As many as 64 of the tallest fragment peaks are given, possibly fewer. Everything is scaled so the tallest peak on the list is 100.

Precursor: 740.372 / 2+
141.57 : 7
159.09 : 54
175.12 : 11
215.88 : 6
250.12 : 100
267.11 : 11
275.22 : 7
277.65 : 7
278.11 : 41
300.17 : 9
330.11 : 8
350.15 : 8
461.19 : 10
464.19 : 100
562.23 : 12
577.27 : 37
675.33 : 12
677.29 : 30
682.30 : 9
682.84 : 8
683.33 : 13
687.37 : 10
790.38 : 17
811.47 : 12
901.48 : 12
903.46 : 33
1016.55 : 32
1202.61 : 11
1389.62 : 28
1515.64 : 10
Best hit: NYWLLIGHHETP
Confidence: 0.99
Modified residues: none; Calculated monoisotopic mass: 1478.7306 Da; Share of listed intensity explained: 76%; Bond coverage: 6 of 11; Protein: Serine/threonine-protein kinase/endoribonuclease IRE1 (ERN1, O75460); Cleavage: one end was not made by the enzyme; Residues whose order the peaks leave open: N1-Y2, G7-T11
Assigned peaks:
159.09 → immonium W
250.12 → a2
267.11 → int. HE
278.11 → b2
300.17 → int. WL
350.15 → int. YW
461.19 → int. GHHE
464.19 → b3
577.27 → b4
677.29 → y6
682.84 → b11^2+
790.38 → y7
903.46 → y8
1016.55 → y9
1202.61 → y10

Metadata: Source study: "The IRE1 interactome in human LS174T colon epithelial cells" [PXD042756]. Species of origin: Homo sapiens. Recorded for this sample: strain: LS174T; material: colon epithelial cell line. Proteolytic enzyme: trypsin. The instrument in this experiment was Q Exactive. Fragment peaks have been charge-reduced to 1+ wherever their charge could be determined.